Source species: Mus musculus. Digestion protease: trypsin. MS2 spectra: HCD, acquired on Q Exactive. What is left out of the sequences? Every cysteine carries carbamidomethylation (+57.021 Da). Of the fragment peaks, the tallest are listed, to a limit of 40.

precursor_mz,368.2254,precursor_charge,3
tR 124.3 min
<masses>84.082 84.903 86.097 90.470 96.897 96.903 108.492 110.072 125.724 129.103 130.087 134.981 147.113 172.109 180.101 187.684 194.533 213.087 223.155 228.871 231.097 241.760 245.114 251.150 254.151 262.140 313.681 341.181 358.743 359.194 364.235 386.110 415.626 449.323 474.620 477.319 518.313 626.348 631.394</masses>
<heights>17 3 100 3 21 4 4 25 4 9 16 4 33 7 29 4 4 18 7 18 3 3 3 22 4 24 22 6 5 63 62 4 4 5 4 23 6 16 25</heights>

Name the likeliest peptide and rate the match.
LLHIPGLPDK
ID confidence: 0.99

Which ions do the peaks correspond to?
86.097 (Imm-L/I), 359.194 (y3), 364.235 (b3), 147.113 (y1), 180.101 (y3^2), 110.072 (Imm-H), 631.394 (b6), 262.140 (y2), 477.319 (b4), 313.681 (y6^2), 251.150 (internal LH), 213.087 (internal PD), 84.082 (Imm-K-NH3), 626.348 (y6), 130.087 (y1-NH3), 129.103 (y1-H2O), 223.155 (internal LH-CO), 341.181 (y3-H2O), 449.323 (a4), 245.114 (y2-NH3)

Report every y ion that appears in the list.
y1, y2, y3 and y6.

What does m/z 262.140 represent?
Ion y2 is the peak at m/z 262.140: the last 2 residues (DK), charge 1+.

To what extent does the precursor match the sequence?
Compared with the calculated m/z (368.2255), the error amounts to -0.2 ppm.